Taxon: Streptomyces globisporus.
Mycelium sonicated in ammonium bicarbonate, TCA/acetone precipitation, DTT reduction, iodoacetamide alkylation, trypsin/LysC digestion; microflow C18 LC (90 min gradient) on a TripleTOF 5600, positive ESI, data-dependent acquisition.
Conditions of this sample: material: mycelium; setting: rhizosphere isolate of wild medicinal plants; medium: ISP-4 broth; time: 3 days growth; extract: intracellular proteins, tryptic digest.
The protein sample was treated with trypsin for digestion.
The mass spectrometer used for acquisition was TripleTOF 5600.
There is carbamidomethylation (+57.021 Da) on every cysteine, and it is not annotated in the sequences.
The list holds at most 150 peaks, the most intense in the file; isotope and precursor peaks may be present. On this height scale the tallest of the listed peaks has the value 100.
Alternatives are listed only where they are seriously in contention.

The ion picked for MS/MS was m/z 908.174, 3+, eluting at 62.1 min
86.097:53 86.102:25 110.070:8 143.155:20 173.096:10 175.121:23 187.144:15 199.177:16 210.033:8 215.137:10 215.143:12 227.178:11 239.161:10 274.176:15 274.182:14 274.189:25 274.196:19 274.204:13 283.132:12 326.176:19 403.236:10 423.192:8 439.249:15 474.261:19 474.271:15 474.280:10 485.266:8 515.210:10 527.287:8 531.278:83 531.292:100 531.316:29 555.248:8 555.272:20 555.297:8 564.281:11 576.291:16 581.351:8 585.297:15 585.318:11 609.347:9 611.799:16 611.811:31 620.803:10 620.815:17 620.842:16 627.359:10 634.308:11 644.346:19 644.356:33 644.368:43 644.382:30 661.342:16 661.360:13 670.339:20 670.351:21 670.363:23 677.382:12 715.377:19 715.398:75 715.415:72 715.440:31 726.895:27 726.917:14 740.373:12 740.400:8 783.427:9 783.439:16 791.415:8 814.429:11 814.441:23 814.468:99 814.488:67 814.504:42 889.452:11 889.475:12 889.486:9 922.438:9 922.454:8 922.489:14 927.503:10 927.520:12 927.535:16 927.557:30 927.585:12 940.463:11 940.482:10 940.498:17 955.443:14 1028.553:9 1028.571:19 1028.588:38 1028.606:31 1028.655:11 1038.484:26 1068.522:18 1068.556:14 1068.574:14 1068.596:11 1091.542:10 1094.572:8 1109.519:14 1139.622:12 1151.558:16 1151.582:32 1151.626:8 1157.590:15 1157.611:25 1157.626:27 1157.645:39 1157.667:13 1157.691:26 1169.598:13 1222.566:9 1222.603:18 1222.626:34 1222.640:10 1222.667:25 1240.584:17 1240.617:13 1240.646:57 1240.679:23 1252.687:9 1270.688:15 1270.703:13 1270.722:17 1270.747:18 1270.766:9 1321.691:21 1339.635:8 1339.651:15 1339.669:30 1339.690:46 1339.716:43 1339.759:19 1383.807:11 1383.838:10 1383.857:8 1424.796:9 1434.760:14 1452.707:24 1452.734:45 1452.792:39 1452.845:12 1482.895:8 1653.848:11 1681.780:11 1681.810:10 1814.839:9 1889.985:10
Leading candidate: ITGSLHMTVQTAVLIETLVALGAEVR (almost certain)
Modified residues: none | Elemental formula: C120H208N32O37S | Matched intensity: 38% | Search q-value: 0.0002 | Protein match: Adenosylhomocysteinase (ahcY, A0ABM9H7V4) | Location: 53-78
Interpreted peaks:
| m/z | ion |
|---|---|
| 86.097 | imm. L/I |
| 110.070 | imm. H |
| 175.121 | y1 |
| 187.144 | a2 |
| 215.143 | b2 |
| 227.178 | int(LI) |
| 274.189 | y2 |
| 403.236 | y3 |
| 474.271 | y4 |
| 531.292 | y5 |
| 576.291 | b11-H2O++ |
| 585.297 | b11++ |
| 609.347 | b6 |
| 611.811 | b12-H2O++ |
| 620.815 | b12++ |
| 627.359 | y6-NH3 |
| 644.368 | y6 |
| 661.342 | b13-H2O++ |
| 670.351 | b13++ |
| 715.415 | y7 |
| 726.895 | b14++ |
| 740.373 | b7 |
| 783.439 | b15++ |
| 814.488 | y8 |
| 889.475 | b17-H2O++ |
| 922.489 | b9-H2O |
| 927.557 | y9 |
| 940.498 | b9 |
| 1028.606 | y10 |
| 1068.556 | b10 |
| 1139.622 | y11-H2O |
| 1151.582 | b11-H2O |
| 1151.626 | b23-H2O++ |
| 1157.645 | y11 |
| 1169.598 | b11 |
| 1222.626 | b12-H2O |
| 1240.646 | b12 |
| 1270.747 | y12 |
| 1321.691 | b13-H2O |
| 1339.716 | b13 |
| 1383.807 | y13 |
| 1424.796 | a14 |
| 1434.760 | b14-H2O |
| 1452.792 | b14 |
| 1482.895 | y14 |